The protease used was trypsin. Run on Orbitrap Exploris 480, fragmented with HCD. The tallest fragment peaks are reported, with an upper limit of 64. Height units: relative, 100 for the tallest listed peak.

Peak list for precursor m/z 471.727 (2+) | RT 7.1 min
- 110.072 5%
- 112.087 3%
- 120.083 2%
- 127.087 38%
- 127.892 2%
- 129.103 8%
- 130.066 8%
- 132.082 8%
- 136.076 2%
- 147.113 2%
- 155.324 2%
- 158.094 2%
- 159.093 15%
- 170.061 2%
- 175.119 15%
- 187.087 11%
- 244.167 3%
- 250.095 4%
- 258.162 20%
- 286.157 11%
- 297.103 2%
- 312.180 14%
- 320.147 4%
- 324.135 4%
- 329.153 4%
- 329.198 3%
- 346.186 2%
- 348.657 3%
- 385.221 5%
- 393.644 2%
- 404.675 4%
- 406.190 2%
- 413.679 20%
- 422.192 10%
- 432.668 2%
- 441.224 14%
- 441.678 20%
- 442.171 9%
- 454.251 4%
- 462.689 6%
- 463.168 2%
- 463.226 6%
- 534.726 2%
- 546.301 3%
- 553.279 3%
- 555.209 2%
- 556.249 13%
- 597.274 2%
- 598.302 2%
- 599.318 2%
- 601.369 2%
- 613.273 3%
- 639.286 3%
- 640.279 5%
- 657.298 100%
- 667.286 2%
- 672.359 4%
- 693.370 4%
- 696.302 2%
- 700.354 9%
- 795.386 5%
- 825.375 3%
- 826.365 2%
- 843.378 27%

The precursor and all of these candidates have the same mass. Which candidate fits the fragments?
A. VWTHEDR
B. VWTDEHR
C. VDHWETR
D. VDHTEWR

VWTDEHR, candidate B.

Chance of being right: 0.99
Interpreted peaks:
m/z 110.072: imm. H
m/z 112.087: imm. R-NH3
m/z 158.094: y1-NH3
m/z 159.093: imm. W
m/z 175.119: y1
m/z 258.162: a2
m/z 286.157: b2
m/z 312.180: y2
m/z 320.147: y5-H2O(2+)
m/z 329.153: y5(2+)
m/z 413.679: y6-NH3(2+)
m/z 422.192: y6(2+)
m/z 441.224: y3
m/z 556.249: y4
m/z 639.286: y5-H2O
m/z 657.298: y5
m/z 825.375: y6-H2O
m/z 843.378: y6